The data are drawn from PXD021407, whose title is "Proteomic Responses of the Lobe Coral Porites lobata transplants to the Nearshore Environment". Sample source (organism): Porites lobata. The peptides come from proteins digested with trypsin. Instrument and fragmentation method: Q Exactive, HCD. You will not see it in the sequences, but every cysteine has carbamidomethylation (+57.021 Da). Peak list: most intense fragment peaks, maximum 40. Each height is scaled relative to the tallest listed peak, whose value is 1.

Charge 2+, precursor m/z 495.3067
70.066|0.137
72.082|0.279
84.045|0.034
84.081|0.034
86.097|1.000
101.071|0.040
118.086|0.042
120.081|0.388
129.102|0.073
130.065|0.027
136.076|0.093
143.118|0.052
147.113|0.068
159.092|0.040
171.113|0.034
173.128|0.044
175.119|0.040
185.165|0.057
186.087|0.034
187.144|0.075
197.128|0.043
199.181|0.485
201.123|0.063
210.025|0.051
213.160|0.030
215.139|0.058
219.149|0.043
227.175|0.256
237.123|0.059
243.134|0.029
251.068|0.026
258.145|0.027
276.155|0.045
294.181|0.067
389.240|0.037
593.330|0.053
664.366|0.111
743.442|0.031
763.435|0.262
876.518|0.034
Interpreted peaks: 147.113 is y(1); 276.155 is y(2); 389.240 is y(3); 593.330 is y(5); 664.366 is y(6); 763.435 is y(7); 876.518 is y(8); 227.175 is b(2); 129.102 is y(1)-H2O; 258.145 is y(2)-H2O; 199.181 is a(2); 143.118 is internal VA-CO; 171.113 is internal VA; 185.165 is internal LV-CO; 213.160 is internal LV; 215.139 is internal LE-CO; 243.134 is internal LE; 72.082 is immonium V; 84.045 is immonium E-H2O; 84.081 is immonium K-NH3; 86.097 is immonium L/I; 120.081 is immonium F
Rank 1: ILVAGFLEK
Conf.: 99%
Mods: none | Elemental formula: C48H80N10O12 | Error: +3.2 ppm | Share of listed intensity explained: 78% | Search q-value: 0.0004 | Protein: Uncharacterized protein (PLOB_00013692, A0ABN8NDS9) | Protein's organism: Porites lobata | Order not fixed by the main ion series: G5-F6